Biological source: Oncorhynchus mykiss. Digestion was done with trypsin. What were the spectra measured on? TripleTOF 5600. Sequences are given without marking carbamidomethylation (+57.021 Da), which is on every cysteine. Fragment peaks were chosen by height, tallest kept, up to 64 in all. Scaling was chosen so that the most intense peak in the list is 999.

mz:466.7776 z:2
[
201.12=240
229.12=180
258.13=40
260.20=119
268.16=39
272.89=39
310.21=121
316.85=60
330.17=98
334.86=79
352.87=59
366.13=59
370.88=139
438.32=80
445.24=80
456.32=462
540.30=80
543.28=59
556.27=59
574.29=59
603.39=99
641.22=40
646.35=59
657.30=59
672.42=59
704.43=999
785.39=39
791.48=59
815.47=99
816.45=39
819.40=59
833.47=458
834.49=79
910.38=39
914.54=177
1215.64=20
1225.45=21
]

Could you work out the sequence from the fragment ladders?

The neutral mass is 931.541 Da for the 2+ precursor at m/z 466.7776.

For the y series, read from the C-terminus and start from water plus a proton (19.018):
y2 260.20: +241.18 = a gap consistent with K + L/I
y4 456.32: +196.12 = a gap consistent with P + V
y5 603.39: +147.07 = F
y6 704.43: +101.04 = T
y7 833.47: +129.04 = E
Beyond the last y ion, up to the whole peptide (MH+): 99.08 = V

b series | from N-terminus | start H+ (1.007):
b2 229.12: +228.11 = a gap consistent with D + L/I, or E + V, or M + P
b3 330.17: +101.05 = T
b5 574.29: +244.12 = a gap consistent with F + P, or L/I + M
Spacing between the final b ion and MH+ minus water: 340.25 = an unread stretch

Between the cleavages of b 574.29 and y 456.32, by the precursor mass: 97.05 = P
Between the cleavages of b 574.29 and y 260.20, by the precursor mass: 99.07 = V

Together the steps give VETFPV[241.18 Da], with each open stretch written as its mass.

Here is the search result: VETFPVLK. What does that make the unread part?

- LK: calculated 241.179, observed 241.18
The peptide's calculated mass is 931.538 Da.

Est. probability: 0.99
Explained peaks:
mz,ion
260.20,y2
456.32,y4
603.39,y5
704.43,y6
833.47,y7
229.12,b2
330.17,b3
574.29,b5
815.47,y7-H2O
816.45,y7-NH3
201.12,a2
310.21,internal PVL